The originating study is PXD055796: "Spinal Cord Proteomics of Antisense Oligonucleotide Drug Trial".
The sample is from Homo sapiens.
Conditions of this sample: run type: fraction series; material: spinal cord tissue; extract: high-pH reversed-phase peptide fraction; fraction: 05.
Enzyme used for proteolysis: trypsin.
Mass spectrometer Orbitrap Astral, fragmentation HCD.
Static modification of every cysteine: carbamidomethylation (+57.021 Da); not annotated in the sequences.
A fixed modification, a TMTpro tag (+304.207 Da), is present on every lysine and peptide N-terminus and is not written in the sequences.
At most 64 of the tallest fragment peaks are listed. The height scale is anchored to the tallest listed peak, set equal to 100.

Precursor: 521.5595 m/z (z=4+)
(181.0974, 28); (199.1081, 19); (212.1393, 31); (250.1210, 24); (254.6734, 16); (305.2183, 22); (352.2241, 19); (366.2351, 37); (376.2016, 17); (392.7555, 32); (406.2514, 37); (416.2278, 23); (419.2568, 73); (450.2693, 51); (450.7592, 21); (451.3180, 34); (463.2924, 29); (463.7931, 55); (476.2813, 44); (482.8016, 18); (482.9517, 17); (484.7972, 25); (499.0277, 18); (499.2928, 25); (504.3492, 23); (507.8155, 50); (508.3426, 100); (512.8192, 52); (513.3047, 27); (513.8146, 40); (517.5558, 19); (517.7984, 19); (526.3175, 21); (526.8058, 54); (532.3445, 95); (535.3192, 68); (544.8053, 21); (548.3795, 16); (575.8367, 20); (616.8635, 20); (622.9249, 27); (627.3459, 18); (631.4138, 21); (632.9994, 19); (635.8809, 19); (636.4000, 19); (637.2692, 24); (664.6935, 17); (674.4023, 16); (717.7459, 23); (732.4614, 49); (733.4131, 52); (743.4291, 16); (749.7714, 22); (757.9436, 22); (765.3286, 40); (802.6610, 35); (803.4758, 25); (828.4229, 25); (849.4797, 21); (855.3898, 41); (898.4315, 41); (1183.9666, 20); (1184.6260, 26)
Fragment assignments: none
Peptide call: not identified
Observed mass: 2082.209 Da